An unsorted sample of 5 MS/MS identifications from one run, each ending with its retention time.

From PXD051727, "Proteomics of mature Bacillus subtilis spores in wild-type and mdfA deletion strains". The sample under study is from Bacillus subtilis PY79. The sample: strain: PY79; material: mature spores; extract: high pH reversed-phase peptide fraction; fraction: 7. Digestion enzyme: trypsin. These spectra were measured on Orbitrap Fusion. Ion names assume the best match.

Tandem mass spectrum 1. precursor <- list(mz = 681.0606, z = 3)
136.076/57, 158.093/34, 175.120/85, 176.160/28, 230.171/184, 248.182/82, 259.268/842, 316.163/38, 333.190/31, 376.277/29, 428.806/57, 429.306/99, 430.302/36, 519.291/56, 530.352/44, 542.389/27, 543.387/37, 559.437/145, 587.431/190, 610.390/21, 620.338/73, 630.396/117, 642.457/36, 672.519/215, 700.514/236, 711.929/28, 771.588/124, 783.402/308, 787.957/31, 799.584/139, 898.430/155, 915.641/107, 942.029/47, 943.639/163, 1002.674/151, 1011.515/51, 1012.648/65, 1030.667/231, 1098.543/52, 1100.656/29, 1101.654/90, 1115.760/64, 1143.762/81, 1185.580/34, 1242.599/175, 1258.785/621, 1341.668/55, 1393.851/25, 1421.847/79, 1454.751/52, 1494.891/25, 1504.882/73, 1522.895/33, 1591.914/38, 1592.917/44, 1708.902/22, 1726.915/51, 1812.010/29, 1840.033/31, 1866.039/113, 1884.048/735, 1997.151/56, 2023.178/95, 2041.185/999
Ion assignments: 2041.185 is precursor | 1258.785 is b8 | 783.402 is y7 | 700.514 is b2 | 1030.667 is b6 | 672.519 is a2 | 587.431 is b1 | 230.171 is tag ion | 1242.599 is y12 | 943.639 is b5 | 898.430 is y8 | 1002.674 is a6 | 559.437 is a1 | 799.584 is b3 | 771.588 is a3 | 915.641 is a5 | 175.120 is y1 | 1143.762 is b7 | 1421.847 is b9 | 620.338 is y6 | 1504.882 is b10-H2O | 1115.760 is a7 | 136.076 is immonium Y | 428.806 is b4(2+) | 519.291 is y5 | 1341.668 is y13 | 1098.543 is y10 | 1454.751 is y14 | 1011.515 is y9 | 1592.917 is b11-H2O iso1 | 1591.914 is b11-H2O | 316.163 is y3-NH3 | 1185.580 is y11 | 158.093 is y1-NH3 | 1522.895 is b10 | 333.190 is y3 | 1494.891 is a10 | 1393.851 is a9
Peptide: (tmt)-K(tmt)LVGSSIDYTSVGTR, 0.99
Recorded at 52.2 min

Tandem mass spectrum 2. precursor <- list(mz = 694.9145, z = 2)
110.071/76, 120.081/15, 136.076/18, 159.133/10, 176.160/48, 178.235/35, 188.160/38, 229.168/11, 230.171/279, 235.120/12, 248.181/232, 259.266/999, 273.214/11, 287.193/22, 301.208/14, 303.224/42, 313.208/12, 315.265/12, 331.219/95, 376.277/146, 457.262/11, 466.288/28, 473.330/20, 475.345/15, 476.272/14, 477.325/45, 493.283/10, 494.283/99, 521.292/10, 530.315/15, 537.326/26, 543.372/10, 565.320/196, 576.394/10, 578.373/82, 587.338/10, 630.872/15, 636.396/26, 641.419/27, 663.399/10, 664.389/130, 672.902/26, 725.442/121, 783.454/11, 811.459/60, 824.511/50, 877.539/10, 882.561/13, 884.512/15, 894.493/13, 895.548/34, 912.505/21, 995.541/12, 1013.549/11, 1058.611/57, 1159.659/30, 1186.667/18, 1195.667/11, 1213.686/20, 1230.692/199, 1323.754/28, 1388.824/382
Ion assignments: 1388.824 is precursor | 230.171 is tag ion | 565.320 is b3 | 376.277 is y1 | 664.389 is b4 | 725.442 is y4 | 494.283 is b2 | 331.219 is b1 | 578.373 is y3 | 811.459 is b5 | 1058.611 is y7 | 824.511 is y5 | 477.325 is y2 | 303.224 is a1 | 895.548 is y6 | 466.288 is a2 | 537.326 is a3 | 636.396 is a4 | 912.505 is b6 | 136.076 is immonium Y | 120.081 is immonium F | 884.512 is a6 | 476.272 is b2-H2O | 894.493 is b6-H2O | 995.541 is b7-H2O | 1013.549 is b7 | 521.292 is y7-NH3(2+) | 877.539 is y6-H2O
Peptide: (tmt)-TYAVFTTK(tmt), 0.99
Recorded at 56.2 min

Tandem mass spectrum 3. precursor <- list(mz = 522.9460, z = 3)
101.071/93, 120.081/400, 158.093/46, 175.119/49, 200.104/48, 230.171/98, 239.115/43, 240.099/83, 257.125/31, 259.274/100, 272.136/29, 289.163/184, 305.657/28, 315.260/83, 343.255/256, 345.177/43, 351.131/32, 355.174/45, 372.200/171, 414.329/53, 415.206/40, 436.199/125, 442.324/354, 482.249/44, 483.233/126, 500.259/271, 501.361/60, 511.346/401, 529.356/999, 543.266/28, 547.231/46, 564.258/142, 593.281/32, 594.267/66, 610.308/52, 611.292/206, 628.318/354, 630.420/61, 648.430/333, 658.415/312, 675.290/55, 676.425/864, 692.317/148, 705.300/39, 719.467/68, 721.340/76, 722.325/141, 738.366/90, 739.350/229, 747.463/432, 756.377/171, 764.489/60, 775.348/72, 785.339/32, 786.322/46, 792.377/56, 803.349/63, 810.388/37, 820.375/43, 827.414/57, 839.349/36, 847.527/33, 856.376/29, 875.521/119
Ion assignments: 529.356 is b3 | 676.425 is b4 | 747.463 is b5 | 511.346 is b3-H2O | 120.081 is immonium F | 442.324 is b2 | 628.318 is y6-CH4SO | 648.430 is a4 | 658.415 is b4-H2O | 500.259 is y5-CH4SO | 343.255 is b1 | 289.163 is y3 | 372.200 is y4-CH4SO | 756.377 is y7-CH4SO | 692.317 is y6 | 564.258 is y5 | 436.199 is y4 | 875.521 is b6 | 230.171 is tag ion | 101.071 is immonium Q | 315.260 is a1 | 719.467 is a5 | 803.349 is y7-NH3 | 501.361 is a3 | 827.414 is y8-CH4SO | 675.290 is y6-NH3 | 414.329 is a2 | 175.119 is y1 | 200.104 is int AQ | 547.231 is y5-NH3 | 158.093 is y1-NH3 | 820.375 is y7 | 847.527 is a6 | 257.125 is int QQ | 272.136 is y3-NH3
Peptide: (tmt)-LVSFAQQQM(ox)GGR, 0.99
Recorded at 49.4 min

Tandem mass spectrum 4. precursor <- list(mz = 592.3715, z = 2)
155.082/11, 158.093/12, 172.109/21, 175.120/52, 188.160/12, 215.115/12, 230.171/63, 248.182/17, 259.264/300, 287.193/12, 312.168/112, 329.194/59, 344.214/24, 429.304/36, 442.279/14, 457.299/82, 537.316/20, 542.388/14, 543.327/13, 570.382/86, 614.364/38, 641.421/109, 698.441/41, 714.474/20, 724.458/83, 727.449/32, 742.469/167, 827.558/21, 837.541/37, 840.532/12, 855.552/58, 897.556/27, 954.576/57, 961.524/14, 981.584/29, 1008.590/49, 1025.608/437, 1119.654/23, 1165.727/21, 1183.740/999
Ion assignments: 1183.740 is precursor | 742.469 is b6 | 312.168 is y3-NH3 | 641.421 is b5 | 570.382 is b4 | 724.458 is b6-H2O | 457.299 is b3 | 230.171 is tag ion | 329.194 is y3 | 855.552 is b7 | 175.120 is y1 | 614.364 is y6 | 837.541 is b7-H2O | 429.304 is a3 | 727.449 is y7 | 897.556 is y9 | 344.214 is b2 | 827.558 is a7 | 714.474 is a6 | 442.279 is y4 | 542.388 is a4 | 543.327 is y5 | 840.532 is y8 | 287.193 is b1 | 158.093 is y1-NH3 | 215.115 is y2-NH3
Peptide: (tmt)-GGLIATLPGR, 0.99
Recorded at 55.4 min

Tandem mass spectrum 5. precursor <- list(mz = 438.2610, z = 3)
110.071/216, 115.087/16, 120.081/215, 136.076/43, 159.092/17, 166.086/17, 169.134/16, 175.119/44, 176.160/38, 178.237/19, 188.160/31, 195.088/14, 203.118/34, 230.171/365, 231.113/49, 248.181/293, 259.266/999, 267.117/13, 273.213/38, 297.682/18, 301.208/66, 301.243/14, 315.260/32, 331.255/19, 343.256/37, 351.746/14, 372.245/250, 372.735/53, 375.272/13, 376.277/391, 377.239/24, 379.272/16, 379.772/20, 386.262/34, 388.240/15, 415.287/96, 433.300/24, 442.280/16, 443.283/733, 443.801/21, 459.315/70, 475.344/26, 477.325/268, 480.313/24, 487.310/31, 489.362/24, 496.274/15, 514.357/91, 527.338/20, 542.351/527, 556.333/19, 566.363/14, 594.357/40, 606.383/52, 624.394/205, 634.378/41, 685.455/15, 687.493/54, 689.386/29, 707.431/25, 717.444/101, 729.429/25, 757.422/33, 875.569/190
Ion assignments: 443.283 is b3 | 542.351 is b4 | 376.277 is y1 | 230.171 is tag ion | 477.325 is y2 | 372.245 is b2 | 120.081 is immonium F | 624.394 is y3 | 415.287 is a3 | 514.357 is a4 | 459.315 is y2-H2O | 301.208 is b1 | 606.383 is y3-H2O | 273.213 is a1 | 689.386 is b5 | 707.431 is y4-CH4SO
Peptide: (tmt)-AAAVM(ox)FTK(tmt), 0.99
Recorded at 47.3 min